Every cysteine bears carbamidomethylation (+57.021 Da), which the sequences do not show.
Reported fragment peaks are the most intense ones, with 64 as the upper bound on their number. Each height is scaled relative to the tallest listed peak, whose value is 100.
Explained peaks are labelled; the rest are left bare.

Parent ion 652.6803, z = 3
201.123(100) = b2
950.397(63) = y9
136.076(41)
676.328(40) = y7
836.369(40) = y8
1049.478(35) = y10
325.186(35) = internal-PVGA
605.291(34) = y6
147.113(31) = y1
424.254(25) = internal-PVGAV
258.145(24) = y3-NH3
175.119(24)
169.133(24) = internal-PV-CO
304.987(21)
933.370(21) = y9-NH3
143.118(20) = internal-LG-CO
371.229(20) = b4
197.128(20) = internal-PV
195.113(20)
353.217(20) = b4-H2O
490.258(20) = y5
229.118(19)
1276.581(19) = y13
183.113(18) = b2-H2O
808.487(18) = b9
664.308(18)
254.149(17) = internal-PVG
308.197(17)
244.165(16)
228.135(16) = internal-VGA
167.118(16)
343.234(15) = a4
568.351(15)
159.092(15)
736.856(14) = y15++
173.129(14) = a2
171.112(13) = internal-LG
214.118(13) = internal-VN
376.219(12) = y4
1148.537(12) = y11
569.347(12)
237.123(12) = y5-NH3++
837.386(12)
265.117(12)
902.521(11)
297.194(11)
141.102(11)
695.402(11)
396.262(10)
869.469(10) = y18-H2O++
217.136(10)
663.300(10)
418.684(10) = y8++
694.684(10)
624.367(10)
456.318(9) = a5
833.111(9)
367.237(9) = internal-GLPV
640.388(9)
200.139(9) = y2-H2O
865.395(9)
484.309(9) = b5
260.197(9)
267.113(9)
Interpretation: LSLGLPVGAVVNCADNTGAK
ID confidence: firm
Modified residues: only the fixed ones
Calculated mass: 1955.0146 Da
Error: +2.3 ppm
Bond coverage: 13 of 19
Stretches of unproven order: L1-S2, L3-G4, P6-V7, G8-A9, T17-A19

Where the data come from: Protein digestion was performed with trypsin. For these measurements the instrument was Q Exactive HF-X and fragmentation was done by HCD.